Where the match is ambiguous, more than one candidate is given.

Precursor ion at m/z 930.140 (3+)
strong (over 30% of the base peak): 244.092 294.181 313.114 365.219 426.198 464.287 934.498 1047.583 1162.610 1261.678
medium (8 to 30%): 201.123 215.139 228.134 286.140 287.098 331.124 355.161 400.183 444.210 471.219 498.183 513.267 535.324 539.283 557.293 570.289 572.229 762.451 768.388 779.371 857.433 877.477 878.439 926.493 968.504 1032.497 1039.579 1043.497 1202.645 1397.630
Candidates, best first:
  DGASLLTQAGEENAGLVDIGDNLAVAFK 0.99
Modified residues: none
Molecular formula: C120H194N32O44
Calculated monoisotopic mass: 2787.3927 Da
From protein: Phosphoribosylformylglycinamidine synthase subunit PurL (purL, Q8KD17)
Residues: 64-91
Species: Chlorobaculum tepidum
Assignments:
mz,ion
201.12,internal-SL
215.14,internal-LT
228.13,internal-NL
244.09,b3
286.14,internal-DIG
287.10,internal-GDN
294.18,y2
313.11,b4-18
331.12,b4
365.22,y3
400.18,internal-IGDN
426.20,b5-18
444.21,b5
464.29,y4
535.32,y5
539.28,b6-18
557.29,b6
762.45,y7
768.39,b8-18
857.43,b9
877.48,y8
934.50,y9
1043.50,b11
1047.58,y10
1162.61,y11
1261.68,y12

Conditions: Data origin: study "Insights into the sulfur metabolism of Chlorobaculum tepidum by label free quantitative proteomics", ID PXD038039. The sample under study is from Chlorobaculum tepidum TLS. Recorded for this sample: material: whole cell lysate; time: 40 hours post incubation. The proteins had been digested by trypsin. Fragmentation = HCD.